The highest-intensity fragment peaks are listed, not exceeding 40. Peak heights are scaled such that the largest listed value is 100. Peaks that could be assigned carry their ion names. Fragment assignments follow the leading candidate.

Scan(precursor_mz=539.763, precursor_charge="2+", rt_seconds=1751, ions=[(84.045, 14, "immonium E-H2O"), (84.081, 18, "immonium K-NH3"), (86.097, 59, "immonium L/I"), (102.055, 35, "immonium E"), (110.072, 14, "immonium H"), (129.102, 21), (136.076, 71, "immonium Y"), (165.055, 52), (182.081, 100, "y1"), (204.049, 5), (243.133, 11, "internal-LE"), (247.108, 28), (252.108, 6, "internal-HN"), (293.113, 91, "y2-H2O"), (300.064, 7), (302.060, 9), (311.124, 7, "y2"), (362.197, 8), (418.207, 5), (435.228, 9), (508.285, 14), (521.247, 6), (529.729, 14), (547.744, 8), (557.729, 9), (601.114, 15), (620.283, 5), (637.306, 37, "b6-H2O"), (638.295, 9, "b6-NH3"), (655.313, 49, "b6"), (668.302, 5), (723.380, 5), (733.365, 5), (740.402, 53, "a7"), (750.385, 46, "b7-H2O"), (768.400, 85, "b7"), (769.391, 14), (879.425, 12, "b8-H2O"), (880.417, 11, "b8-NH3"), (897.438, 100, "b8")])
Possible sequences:
* KTHNSSLEY 0.90
Mods: none; Calculated monoisotopic mass: 1077.5091 Da; Intensity explained: 77%; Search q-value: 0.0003; Taxon: Homo sapiens; Precursor neutral mass: 1077.511 Da; Order not fixed by the main ion series: K1-S6

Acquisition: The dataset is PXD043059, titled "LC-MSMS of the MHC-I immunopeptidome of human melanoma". The sample material stems from Homo sapiens. Experimental condition: extract: MHC class I immunoprecipitated peptides. No protease was used to prepare these peptides. Note that the instrument was orbitrap.